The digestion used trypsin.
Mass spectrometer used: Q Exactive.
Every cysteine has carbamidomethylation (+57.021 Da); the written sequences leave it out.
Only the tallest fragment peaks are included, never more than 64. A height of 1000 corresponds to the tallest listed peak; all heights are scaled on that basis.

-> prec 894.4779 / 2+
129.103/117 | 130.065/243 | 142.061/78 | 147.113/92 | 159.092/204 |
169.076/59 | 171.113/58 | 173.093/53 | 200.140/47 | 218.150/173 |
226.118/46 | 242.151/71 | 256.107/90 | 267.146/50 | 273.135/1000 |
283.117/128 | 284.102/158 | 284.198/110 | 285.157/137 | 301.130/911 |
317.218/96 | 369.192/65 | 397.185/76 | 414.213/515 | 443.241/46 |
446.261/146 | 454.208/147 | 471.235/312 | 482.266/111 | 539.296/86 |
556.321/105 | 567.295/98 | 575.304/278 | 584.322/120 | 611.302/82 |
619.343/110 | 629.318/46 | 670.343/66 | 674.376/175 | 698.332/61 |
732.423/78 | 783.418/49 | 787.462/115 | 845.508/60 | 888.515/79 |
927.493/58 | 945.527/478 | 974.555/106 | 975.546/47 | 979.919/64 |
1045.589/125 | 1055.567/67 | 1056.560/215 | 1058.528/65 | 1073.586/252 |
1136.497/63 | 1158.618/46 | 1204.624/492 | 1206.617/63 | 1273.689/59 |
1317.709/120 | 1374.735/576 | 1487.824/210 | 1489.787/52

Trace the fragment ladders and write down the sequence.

The precursor, m/z 894.4779 with charge state 2+, has neutral mass 1786.941 Da.

In the y series, reading runs from the C-terminus and begins at water plus a proton (19.018):
y1 147.113: +128.095 = K
y2 218.150: +71.037 = A
y3 317.218: +99.068 = V
y4 446.261: +129.043 = E
y5 575.304: +129.043 = E
y6 674.376: +99.072 = V
y7 787.462: +113.086 = L/I
y8 888.515: +101.053 = T
y9 945.527: +57.012 = G
y10 1073.586: +128.059 = Q
y11 1204.624: +131.038 = M
y12 1317.709: +113.085 = L/I
y13 1374.735: +57.026 = G
y14 1487.824: +113.089 = L/I
The last y ion falls 300.12 short of MH+, which corresponds to possibly H + Y, or N + W

b series, N-terminal residue first, counted from a proton (1.007):
b2 301.130: +300.123 = possibly H + Y, or N + W
b3 414.213: +113.083 = L/I
b4 471.235: +57.022 = G
b5 584.322: +113.087 = L/I

These steps get as far as [300.123]LGLMQGTLVEEVAK, leaving the gaps open. L = Leu or Ile.

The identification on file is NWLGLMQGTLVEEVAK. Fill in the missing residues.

300.123: NW, 300.122 by calculation
The whole peptide comes to 1786.929 Da, against 1786.941 measured.

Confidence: firm
Assignments:
y1 147.113
y2 218.150
y3 317.218
y4 446.261
y5 575.304
y6 674.376
y7 787.462
y8 888.515
y9 945.527
y10 1073.586
y11 1204.624
y12 1317.709
y13 1374.735
y14 1487.824
b2 301.130
b3 414.213
b4 471.235
b5 584.322
y1-H2O 129.103
y2-H2O 200.140
y10-H2O 1055.567
y10-NH3 1056.560
b2-H2O 283.117
b2-NH3 284.102
b3-NH3 397.185
b4-NH3 454.208
b5-NH3 567.295
b6-NH3 698.332
a2 273.135
a4 443.241
a5 556.321
int(LG) 171.113
int(LGL) 284.198
W immonium 159.092